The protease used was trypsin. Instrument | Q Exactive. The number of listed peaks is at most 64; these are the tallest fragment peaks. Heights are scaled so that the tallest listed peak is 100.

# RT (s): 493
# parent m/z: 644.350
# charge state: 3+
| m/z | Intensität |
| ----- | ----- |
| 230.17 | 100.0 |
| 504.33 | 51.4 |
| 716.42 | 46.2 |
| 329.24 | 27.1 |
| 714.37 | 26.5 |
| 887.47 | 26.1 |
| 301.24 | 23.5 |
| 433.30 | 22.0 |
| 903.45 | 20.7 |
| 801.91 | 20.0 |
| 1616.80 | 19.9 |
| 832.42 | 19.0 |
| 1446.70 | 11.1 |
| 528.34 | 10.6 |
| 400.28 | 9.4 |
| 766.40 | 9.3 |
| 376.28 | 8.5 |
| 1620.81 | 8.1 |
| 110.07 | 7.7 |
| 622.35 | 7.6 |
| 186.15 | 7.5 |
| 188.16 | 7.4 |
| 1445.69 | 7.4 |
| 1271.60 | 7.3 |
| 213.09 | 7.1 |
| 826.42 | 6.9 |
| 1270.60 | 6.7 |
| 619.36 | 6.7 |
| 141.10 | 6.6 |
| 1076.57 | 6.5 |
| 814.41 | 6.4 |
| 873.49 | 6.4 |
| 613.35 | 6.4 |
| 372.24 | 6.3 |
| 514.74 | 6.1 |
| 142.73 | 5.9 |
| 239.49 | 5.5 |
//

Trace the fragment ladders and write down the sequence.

At charge 3+, a precursor m/z of 644.350 gives a neutral mass of 1930.028 Da.

From the C-terminus, the y series, with water plus one proton (19.018) as its origin:
y1 376.28: +357.26 = K(+229.16)
y2 433.30: +57.02 = G
y3 504.33: +71.03 = A
y4 619.36: +115.03 = D
y5 716.42: +97.06 = P
Between the last y ion and the whole peptide (MH+): 1214.62 = residues not identified by this step

The b series goes from the N-terminus, and its starting value is a proton (1.007):
b1 329.24: +328.23 = V with the terminal +229.16
b2 400.28: +71.04 = A
b3 528.34: +128.06 = Q
b 832.42: +304.08 = residues not identified by this step
b 903.45: +71.03 = A

Between the cleavages of b 903.45 and y 716.42, by the precursor mass: 312.17 = residues not identified by this step

These steps get as far as [+229.1629]-VAQ<304.08>A<312.17>PDAGK[+229.1629], leaving the gaps open.

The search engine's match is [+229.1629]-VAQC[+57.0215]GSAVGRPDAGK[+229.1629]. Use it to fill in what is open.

C[+57.0215]GS weighs 304.084, for the gap of 304.08.
VGR weighs 312.191, for the gap of 312.17.
Peptide mass: 1930.046 Da (calculated).

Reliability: 99%
Fragment ions: 213.09 int PD, 230.17 whole tag, 301.24 a1, 329.24 b1, 376.28 y1, 400.28 b2, 433.30 y2, 504.33 y3, 528.34 b3, 613.35 y11-18^2, 619.36 y4, 622.35 y11^2, 714.37 b12^2, 716.42 y5, 766.40 y13^2, 801.91 y14^2, 814.41 b6-18, 832.42 b6, 903.45 b7